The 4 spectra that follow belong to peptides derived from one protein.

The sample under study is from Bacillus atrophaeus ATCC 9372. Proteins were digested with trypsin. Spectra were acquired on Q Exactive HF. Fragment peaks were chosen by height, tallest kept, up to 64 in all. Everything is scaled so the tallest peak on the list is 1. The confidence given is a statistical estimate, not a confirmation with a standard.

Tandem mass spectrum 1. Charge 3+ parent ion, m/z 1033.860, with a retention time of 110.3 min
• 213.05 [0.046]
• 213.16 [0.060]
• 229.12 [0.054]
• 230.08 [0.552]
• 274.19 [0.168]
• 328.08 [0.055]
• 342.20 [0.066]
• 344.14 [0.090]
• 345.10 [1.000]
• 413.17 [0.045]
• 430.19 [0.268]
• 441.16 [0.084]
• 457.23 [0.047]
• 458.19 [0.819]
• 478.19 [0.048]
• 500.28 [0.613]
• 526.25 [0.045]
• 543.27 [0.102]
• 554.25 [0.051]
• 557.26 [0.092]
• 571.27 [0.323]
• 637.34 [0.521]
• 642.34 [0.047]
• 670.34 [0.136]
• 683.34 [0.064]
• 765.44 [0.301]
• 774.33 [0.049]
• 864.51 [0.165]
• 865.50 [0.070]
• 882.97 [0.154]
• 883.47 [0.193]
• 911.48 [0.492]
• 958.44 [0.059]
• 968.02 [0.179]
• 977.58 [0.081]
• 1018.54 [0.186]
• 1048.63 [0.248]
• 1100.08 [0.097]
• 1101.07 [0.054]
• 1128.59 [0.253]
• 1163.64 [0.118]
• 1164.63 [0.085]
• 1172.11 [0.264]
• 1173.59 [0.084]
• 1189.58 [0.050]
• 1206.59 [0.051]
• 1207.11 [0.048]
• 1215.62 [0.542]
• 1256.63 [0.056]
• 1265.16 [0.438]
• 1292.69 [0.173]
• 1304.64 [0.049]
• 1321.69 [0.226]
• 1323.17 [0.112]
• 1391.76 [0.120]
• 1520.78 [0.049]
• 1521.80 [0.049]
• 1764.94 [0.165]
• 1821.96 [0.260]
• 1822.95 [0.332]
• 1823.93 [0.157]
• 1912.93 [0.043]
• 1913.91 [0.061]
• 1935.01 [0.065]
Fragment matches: 274.19: y2, 500.28: y4, 637.34: y5, 765.44: y6, 864.51: y7, 977.58: y8, 1048.63: y9, 1163.64: y10, 1292.69: y11, 1391.76: y12, 1764.94: y15, 882.97: y15 2+, 1821.96: y16, 911.48: y16 2+, 1935.01: y17, 968.02: y17 2+, 1018.54: y18 2+, 1100.08: y19 2+, 1128.59: y20 2+, 1172.11: y21 2+, 1215.62: y22 2+, 1265.16: y23 2+, 1321.69: y24 2+, 230.08: b2, 345.10: b3, 458.19: b4, 571.27: b5, 670.34: b6, 1206.59: y22-H2O 2+, 1207.11: y22-NH3 2+, 1256.63: y23-NH3 2+, 213.05: b2-NH3, 328.08: b3-NH3, 441.16: b4-NH3, 554.25: b5-NH3, 430.19: a4, 642.34: a6, 213.16: internal-IV, 229.12: internal-DI, 342.20: internal-DII, 344.14: internal-DDI, 457.23: internal-DDII, 883.47: y15 2+ isotope, 1822.95: y16 isotope
Sequence: NDDIIVSSGYTIGPFEVEDALVKHPEVR
Chance of being right: 99%

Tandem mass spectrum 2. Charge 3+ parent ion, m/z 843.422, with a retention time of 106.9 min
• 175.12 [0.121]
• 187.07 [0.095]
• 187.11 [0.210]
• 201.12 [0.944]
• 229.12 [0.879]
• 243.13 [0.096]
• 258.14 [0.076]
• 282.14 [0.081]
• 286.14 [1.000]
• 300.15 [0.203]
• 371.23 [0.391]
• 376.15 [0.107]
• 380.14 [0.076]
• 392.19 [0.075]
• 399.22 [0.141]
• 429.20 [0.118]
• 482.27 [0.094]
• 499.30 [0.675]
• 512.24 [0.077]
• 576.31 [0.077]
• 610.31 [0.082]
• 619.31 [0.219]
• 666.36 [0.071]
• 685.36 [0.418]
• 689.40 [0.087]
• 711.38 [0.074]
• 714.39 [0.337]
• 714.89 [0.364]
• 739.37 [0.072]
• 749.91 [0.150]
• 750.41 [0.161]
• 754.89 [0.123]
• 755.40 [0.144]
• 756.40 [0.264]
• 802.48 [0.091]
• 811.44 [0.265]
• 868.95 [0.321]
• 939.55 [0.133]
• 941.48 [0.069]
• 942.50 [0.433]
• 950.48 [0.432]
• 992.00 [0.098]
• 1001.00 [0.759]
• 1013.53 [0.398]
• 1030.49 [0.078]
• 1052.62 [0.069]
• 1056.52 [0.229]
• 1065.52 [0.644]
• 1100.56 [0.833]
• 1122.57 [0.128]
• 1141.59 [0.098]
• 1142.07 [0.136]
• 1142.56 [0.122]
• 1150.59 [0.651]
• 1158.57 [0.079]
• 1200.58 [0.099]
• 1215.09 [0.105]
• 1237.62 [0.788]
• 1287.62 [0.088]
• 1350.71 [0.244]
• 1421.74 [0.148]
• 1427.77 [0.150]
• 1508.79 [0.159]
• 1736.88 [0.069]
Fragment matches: 175.12: y1, 499.30: y4, 685.36: y6, 756.40: y7, 942.50: y9, 1013.53: y10, 1100.56: y11, 1237.62: y12, 619.31: y12 2+, 1350.71: y13, 1421.74: y14, 711.38: y14 2+, 1508.79: y15, 754.89: y15 2+, 811.44: y16 2+, 1736.88: y17, 868.95: y17 2+, 950.48: y18 2+, 1001.00: y19 2+, 1065.52: y20 2+, 1150.59: y22 2+, 1215.09: y23 2+, 229.12: b2, 286.14: b3, 399.22: b4, 482.27: y4-NH3, 739.37: y7-NH3, 610.31: y12-H2O 2+, 941.48: y18-H2O 2+, 992.00: y19-H2O 2+, 1056.52: y20-H2O 2+, 1142.07: y22-NH3 2+, 201.12: a2, 258.14: a3, 371.23: a4, 187.07: internal-EG, 243.13: internal-LE, 282.14: internal-EGL-H2O, 300.15: internal-EGL, 380.14: internal-TYD, 429.20: internal-EGLE, 755.40: y15 2+ isotope
Sequence: VEGLETYDLSALHSAVSAGEPLNR
Chance of being right: 99%
Probable co-eluting peptide: SVAPYDLHILALNMK, 2+, precursor 842.96. Ions: 187.11: b2, 392.19: y3, 576.31: y5, 689.40: y6, 1052.62: y9, 1427.77: y12

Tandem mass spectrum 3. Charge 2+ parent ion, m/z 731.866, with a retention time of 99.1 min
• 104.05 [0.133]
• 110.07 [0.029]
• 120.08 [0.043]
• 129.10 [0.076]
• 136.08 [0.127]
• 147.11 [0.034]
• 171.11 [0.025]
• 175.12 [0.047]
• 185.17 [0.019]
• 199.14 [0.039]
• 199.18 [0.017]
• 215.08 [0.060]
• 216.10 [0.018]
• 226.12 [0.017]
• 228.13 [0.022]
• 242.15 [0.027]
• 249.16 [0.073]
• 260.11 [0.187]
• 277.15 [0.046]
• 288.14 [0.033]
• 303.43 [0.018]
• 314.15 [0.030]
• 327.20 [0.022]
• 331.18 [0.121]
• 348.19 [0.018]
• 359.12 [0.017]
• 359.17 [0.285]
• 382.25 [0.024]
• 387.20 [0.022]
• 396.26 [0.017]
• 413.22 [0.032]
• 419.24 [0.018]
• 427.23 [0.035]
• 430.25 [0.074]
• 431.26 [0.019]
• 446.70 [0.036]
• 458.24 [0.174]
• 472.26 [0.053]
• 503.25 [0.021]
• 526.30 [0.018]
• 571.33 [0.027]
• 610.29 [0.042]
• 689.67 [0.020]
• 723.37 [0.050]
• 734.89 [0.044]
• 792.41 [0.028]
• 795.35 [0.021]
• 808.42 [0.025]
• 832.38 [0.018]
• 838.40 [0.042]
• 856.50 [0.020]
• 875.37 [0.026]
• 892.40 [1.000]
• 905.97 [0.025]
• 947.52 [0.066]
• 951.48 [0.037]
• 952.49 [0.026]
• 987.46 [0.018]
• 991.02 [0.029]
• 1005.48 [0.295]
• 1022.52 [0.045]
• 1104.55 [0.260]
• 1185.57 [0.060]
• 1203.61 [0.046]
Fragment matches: 175.12: y1, 419.24: y3, 795.35: y6, 892.40: y7, 446.70: y7 2+, 1005.48: y8, 503.25: y8 2+, 1104.55: y9, 260.11: b3, 359.17: b4, 458.24: b5, 571.33: b6, 875.37: y7-NH3, 987.46: y8-H2O, 331.18: a4, 430.25: a5, 199.14: internal-VV, 288.14: internal-GMV, 387.20: internal-GMVV, 104.05: imm. M
Sequence: AGMVVIPC[Carbamidomethyl]SEMLR
Chance of being right: 99%

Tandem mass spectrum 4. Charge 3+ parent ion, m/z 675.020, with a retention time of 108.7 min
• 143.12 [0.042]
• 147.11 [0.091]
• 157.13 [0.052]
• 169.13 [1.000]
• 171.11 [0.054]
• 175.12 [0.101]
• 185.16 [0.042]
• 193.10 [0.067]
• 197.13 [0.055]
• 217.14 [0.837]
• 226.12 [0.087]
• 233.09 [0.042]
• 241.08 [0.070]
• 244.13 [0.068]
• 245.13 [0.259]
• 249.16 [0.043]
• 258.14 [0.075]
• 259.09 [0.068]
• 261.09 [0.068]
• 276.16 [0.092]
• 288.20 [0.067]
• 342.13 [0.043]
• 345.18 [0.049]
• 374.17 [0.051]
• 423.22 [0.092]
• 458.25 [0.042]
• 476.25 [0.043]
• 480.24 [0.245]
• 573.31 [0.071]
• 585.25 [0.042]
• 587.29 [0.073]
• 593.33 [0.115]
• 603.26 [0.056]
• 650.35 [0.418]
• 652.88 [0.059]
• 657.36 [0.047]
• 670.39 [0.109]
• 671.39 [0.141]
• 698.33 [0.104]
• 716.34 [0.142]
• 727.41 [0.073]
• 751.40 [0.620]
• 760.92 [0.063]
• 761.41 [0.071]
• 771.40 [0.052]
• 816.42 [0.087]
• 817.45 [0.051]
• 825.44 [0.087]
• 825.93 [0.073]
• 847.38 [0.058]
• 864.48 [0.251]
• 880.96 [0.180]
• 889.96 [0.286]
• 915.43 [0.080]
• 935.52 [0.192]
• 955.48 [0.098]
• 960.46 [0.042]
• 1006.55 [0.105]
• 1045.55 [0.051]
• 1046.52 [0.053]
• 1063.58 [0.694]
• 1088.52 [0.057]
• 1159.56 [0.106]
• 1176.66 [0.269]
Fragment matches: 147.11: y1, 276.16: y2, 423.22: y3, 480.24: y4, 593.33: y5, 650.35: y6, 751.40: y7, 864.48: y8, 935.52: y9, 1006.55: y10, 1063.58: y11, 1176.66: y12, 652.88: y13 2+, 760.92: y15 2+, 825.44: y16 2+, 889.96: y17 2+, 955.48: y18 2+, 245.13: b2, 374.17: b3, 847.38: b7, 1088.52: b10, 1159.56: b11, 258.14: y2-H2O, 880.96: y17-H2O 2+, 217.14: a2, 143.12: internal-IG-CO, 171.11: internal-IG, 233.09: internal-ME-CO, 241.08: internal-EE-H2O, 244.13: internal-DK, 259.09: internal-EE, 261.09: internal-ME, 345.18: internal-TDK
Sequence: LMEETDKIGAALTGLGFEK
Chance of being right: 99%

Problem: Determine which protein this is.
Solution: Acyl-coenzyme A synthetase (BATR1942_12515, A0ABM5LZX6).

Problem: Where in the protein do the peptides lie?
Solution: LMEETDKIGAALTGLGFEK (48-66), AGMVVIPCSEMLR (90-102), VEGLETYDLSALHSAVSAGEPLNR (278-301), NDDIIVSSGYTIGPFEVEDALVKHPEVR (417-444).

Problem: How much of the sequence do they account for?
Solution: They cover 84 of 531 residues (16%).